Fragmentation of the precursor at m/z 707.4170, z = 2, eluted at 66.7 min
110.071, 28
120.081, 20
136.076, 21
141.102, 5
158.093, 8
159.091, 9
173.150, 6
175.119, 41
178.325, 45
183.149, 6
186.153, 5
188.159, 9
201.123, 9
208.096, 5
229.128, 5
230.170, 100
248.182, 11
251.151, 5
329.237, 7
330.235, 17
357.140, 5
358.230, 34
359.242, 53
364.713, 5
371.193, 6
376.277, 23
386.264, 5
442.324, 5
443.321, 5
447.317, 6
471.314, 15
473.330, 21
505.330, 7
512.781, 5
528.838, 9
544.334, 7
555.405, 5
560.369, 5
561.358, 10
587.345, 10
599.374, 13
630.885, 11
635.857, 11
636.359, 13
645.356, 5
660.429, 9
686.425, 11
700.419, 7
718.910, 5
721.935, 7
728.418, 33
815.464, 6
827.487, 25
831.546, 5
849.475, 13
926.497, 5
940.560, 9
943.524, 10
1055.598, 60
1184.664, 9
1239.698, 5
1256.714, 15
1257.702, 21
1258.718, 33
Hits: {"(+229.16)-QLQEVLDIAR": "99%"}
Mods: a TMT 6/10/11-plex tag on the N-terminus
Elemental formula: C59[13C]4H109N16[15N]O19
Error: +0.3 ppm
Explained intensity: 49%
Bond coverage: 8 of 9
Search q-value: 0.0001
From protein: Inositol hexakisphosphate and diphosphoinositol-pentakisphosphate kinase 2 (PPIP5K2, O43314)
Position in protein: 429-438
Species: Homo sapiens
Interpreted peaks:
158.093,y1-NH3
175.119,y1
229.128,y2-NH3
230.170,tag ion
330.235,a1
358.230,b1
359.242,y3
371.193,int(LQE)
443.321,a2
471.314,b2
599.374,b3
686.425,y6
700.419,a4
728.418,b4
815.464,y7
827.487,b5
926.497,y8-NH3
940.560,b6
943.524,y8
1055.598,b7

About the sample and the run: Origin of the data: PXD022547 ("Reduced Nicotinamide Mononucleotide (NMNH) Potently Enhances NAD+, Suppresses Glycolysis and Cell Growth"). Biological source: Homo sapiens. Experimental condition: material: cultured cells. Proteins were subjected to digestion with trypsin. The fragmentation method was HCD, and the measurements were made on Orbitrap Fusion Lumos.